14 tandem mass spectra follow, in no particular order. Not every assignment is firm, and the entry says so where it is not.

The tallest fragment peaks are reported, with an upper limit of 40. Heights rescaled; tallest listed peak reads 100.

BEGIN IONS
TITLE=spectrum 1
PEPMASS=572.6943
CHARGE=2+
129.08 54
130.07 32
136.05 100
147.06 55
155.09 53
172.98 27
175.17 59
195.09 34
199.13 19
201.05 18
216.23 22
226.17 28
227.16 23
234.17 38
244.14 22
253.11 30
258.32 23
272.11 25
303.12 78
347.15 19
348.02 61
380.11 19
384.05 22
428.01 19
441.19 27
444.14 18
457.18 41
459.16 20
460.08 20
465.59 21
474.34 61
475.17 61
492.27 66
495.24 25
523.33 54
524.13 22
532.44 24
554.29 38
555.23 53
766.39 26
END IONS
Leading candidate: not identified

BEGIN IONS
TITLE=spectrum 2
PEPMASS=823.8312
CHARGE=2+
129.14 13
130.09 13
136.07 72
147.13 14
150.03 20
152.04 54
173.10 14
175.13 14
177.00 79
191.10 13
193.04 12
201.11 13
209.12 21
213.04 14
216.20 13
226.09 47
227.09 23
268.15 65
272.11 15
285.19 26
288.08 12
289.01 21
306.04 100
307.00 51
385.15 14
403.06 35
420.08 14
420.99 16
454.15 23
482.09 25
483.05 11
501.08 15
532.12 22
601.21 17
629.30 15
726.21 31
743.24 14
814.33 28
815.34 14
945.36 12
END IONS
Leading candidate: DNDHFNAMTSLSS(ph)K
Confidence in the match: 35%
Alternative assignments: DNDHFNAMTS(ph)LSSK (prob. 35%); DNDHFNAMTSLS(ph)SK (prob. 20%); DNDHFNAMT(ph)SLSSK (prob. 10%)
The doubt is over which residue is modified.
Fragment annotation for the leading candidate:
* 129.14 = y1-H2O
* 147.13 = y1
* 213.04 = b2-NH3
* 216.20 = y2-H3PO4
* 454.15 = a4
* 482.09 = b4
* 601.21 = y5
* 629.30 = b5
* 726.21 = b6-NH3
* 743.24 = b6
* 814.33 = b7
* 815.34 = b7 iso1
* 945.36 = b8

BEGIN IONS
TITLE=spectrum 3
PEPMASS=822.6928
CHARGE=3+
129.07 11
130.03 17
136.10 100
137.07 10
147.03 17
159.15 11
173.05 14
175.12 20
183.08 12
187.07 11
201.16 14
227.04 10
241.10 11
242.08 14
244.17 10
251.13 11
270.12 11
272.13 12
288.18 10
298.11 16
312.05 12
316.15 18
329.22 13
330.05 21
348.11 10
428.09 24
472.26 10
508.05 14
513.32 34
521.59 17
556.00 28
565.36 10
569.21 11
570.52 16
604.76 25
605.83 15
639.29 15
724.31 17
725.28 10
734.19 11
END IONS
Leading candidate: none found

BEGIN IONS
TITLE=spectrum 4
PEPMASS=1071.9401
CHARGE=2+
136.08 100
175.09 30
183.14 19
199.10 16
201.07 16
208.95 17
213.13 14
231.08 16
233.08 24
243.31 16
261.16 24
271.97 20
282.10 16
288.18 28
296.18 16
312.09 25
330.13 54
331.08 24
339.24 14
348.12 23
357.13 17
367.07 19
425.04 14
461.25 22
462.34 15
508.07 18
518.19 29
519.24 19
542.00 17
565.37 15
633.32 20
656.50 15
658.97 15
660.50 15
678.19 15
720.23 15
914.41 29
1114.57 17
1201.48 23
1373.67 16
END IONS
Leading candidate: no peptide assigned

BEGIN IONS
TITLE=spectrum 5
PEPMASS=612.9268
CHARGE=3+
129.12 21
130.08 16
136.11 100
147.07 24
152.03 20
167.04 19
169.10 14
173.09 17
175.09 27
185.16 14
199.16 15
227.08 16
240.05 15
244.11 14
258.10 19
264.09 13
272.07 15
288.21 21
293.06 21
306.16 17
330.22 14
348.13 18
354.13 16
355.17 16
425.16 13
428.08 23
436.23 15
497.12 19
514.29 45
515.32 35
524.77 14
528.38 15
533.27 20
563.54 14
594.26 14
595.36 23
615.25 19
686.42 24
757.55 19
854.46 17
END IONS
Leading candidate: no peptide assigned

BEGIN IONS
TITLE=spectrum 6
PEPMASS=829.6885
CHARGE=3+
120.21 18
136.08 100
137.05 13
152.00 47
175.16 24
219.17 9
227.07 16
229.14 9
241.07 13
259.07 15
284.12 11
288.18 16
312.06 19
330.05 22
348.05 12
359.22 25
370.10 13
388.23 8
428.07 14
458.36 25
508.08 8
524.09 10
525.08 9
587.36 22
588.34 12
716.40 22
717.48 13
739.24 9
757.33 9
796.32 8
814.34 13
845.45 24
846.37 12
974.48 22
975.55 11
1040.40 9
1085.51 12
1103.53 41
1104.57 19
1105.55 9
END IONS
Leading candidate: ELGDS(ph)SGEGPEFVEEEEEVALR
Confidence in the match: 55%
Alternative assignments: ELGDSS(ph)GEGPEFVEEEEEVALR (prob. 45%)
The doubt is over which residue is modified.
Fragment annotation for the leading candidate:
* 120.21 = F immonium
* 175.16 = y1
* 288.18 = y2
* 359.22 = y3
* 458.36 = y4
* 587.36 = y5
* 716.40 = y6
* 717.48 = y6 iso1
* 757.33 = b8-H3PO4 or b14^2+
* 814.34 = b9-H3PO4
* 845.45 = y7
* 846.37 = y7 iso1
* 974.48 = y8
* 975.55 = y8 iso1
* 1040.40 = b11-H3PO4
* 1085.51 = y9-H2O or y19-H2O^2+
* 1103.53 = y9
* 1104.57 = y9 iso1

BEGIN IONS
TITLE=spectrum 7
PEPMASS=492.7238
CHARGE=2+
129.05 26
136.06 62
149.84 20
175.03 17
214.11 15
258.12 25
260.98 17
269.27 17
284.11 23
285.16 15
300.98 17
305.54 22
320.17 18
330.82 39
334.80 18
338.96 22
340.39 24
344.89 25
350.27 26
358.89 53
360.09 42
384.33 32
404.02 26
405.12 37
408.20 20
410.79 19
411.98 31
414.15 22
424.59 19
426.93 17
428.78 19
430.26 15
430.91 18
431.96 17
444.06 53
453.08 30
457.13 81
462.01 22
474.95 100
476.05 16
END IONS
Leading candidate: none found

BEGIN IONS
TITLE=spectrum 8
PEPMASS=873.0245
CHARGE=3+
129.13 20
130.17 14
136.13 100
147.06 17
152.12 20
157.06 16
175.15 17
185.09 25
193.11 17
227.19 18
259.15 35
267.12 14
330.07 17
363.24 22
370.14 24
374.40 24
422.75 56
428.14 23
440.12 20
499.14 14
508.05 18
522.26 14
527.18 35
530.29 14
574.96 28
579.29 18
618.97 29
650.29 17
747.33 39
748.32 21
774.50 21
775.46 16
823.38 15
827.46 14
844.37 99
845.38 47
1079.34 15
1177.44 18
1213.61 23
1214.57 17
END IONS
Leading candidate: not identified

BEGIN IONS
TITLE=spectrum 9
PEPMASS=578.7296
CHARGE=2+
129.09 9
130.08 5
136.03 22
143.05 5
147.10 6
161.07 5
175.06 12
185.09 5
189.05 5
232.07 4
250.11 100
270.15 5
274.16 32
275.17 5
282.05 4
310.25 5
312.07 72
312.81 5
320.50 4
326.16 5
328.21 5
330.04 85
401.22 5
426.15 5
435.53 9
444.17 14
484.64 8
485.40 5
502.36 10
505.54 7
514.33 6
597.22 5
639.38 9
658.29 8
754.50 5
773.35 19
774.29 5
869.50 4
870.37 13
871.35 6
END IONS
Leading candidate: not identified

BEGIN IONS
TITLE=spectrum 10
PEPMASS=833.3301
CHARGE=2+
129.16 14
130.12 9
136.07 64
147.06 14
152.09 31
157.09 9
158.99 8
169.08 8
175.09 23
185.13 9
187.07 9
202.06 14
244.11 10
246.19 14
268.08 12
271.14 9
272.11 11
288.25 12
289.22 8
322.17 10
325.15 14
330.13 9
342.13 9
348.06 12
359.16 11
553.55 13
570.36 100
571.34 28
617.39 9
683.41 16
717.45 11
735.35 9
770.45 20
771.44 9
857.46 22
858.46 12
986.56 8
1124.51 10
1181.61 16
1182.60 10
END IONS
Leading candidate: NSSGS(ph)S(ph)ESSLPNLAR
Confidence in the match: 85%
Alternative assignments: NSS(ph)GSS(ph)ESSLPNLAR (prob. 5%)
The doubt is over which residue is modified.
Fragment annotation for the leading candidate:
* 157.09 = y1-H2O
* 175.09 = y1
* 185.13 = b2-NH3
* 202.06 = b2
* 246.19 = y2
* 271.14 = b3-H2O
* 272.11 = b3-NH3
* 342.13 = y3-NH3
* 359.16 = y3
* 570.36 = y5
* 571.34 = y5 iso1
* 683.41 = y6
* 770.45 = y7
* 771.44 = y7 iso1
* 857.46 = y8
* 858.46 = y8 iso1
* 986.56 = y9

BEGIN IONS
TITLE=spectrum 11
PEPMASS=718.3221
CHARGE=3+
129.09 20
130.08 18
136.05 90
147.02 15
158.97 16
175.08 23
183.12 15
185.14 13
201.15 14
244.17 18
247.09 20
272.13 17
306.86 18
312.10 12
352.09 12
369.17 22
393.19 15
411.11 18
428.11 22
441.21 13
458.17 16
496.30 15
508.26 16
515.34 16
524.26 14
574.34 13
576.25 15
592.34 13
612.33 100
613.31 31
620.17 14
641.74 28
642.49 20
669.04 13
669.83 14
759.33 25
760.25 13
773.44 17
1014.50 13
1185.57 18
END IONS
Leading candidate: unidentified

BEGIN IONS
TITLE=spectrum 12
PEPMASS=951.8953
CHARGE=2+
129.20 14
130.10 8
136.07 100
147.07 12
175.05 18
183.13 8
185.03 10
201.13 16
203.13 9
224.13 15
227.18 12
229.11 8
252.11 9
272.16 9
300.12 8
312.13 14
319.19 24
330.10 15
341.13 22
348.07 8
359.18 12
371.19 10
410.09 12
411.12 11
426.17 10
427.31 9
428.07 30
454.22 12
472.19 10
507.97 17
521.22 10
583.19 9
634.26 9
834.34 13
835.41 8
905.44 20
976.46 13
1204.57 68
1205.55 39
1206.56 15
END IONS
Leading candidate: DSSS(ph)LEPMAAAELSDSGR
Confidence in the match: 45%
Alternative assignments: DSS(ph)SLEPMAAAELSDSGR (prob. 40%); DS(ph)SSLEPMAAAELSDSGR (prob. 10%)
The doubt is over which residue is modified.
Fragment annotation for the leading candidate:
* 175.05 = a2 or y1
* 185.03 = b2-H2O
* 203.13 = b2
* 272.16 = b3-H2O
* 319.19 = y3
* 359.18 = b4-H3PO4
* 472.19 = b5-H3PO4
* 521.22 = y5
* 634.26 = y6
* 834.34 = y8
* 835.41 = y8 iso1
* 905.44 = y9
* 976.46 = y10
* 1204.57 = y12
* 1205.55 = y12 iso1

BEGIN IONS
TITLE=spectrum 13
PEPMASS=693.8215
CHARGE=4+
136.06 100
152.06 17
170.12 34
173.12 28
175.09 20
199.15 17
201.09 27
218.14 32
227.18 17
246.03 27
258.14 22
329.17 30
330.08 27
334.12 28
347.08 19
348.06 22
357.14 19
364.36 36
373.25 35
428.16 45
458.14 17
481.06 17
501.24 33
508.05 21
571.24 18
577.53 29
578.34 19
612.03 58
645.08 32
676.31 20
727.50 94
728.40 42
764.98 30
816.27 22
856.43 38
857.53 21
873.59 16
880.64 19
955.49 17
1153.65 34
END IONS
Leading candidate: no peptide assigned

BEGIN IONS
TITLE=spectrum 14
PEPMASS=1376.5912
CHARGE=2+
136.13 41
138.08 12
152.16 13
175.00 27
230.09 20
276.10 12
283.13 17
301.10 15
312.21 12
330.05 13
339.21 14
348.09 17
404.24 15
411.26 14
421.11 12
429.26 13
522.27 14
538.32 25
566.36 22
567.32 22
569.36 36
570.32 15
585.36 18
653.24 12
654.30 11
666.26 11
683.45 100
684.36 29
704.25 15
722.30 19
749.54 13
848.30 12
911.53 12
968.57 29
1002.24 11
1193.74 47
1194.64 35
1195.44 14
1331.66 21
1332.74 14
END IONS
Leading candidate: TQAQHSS(ph)PGEMASS(ph)PQGLDNPALLR
Confidence in the match: 70%
Alternative assignments: TQAQHSSPGEMAS(ph)S(ph)PQGLDNPALLR (prob. 10%); TQAQHSS(ph)PGEMAS(ph)SPQGLDNPALLR (prob. 10%); TQAQHS(ph)SPGEMASS(ph)PQGLDNPALLR (prob. 5%)
The doubt is over which residue is modified.
Fragment annotation for the leading candidate:
* 175.00 = y1
* 230.09 = b2
* 283.13 = b3-H2O
* 301.10 = b3
* 411.26 = b4-H2O
* 429.26 = b4
* 538.32 = a5
* 566.36 = b5
* 569.36 = y5
* 570.32 = y5 iso1
* 653.24 = b6
* 683.45 = y6
* 684.36 = y6 iso1
* 722.30 = b7-H3PO4
* 911.53 = y8
* 968.57 = y9
* 1193.74 = y11
* 1194.64 = y11 iso1

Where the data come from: Species of origin: Mus musculus. Measurements were performed with Orbitrap Fusion Lumos as the instrument. Fragment masses are of low resolution, good to about 0.5 m/z.